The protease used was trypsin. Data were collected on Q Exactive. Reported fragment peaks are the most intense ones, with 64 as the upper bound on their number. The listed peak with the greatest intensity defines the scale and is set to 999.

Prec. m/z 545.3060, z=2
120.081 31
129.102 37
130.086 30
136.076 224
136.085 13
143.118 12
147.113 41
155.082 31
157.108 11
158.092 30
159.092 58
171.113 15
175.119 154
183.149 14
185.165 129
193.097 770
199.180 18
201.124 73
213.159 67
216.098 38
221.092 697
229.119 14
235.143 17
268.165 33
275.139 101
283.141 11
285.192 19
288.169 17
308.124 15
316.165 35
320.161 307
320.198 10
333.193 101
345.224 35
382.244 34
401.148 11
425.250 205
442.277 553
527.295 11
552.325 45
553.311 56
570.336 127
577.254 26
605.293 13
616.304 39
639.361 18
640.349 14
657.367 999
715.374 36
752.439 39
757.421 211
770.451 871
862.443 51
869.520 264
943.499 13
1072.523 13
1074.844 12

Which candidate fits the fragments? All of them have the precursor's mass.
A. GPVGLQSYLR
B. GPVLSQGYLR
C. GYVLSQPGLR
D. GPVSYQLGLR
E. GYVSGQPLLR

GYVLSQPGLR, choice C. Per candidate, the matched b and y ions number 4 for A, 3 for B, 9 for C, 3 for D and 5 for E.

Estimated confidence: confident
Peak labels:
* 136.076 = imm. Y
* 143.118 = internal GL-CO
* 155.082 = internal PG
* 157.108 = y1-H2O+
* 158.092 = y1-NH3+
* 171.113 = internal GL
* 175.119 = y1+
* 185.165 = internal VL-CO
* 193.097 = a2+
* 201.124 = internal LS
* 213.159 = internal VL
* 216.098 = internal SQ
* 221.092 = b2+
* 268.165 = internal PGL
* 283.141 = internal QPG
* 320.161 = b3+
* 345.224 = y3+
* 425.250 = y4-NH3+
* 442.277 = y4+
* 553.311 = y5-NH3+
* 570.336 = y5+
* 639.361 = y6-H2O+
* 657.367 = y6+
* 752.439 = y7-H2O+
* 770.451 = y7+
* 869.520 = y8+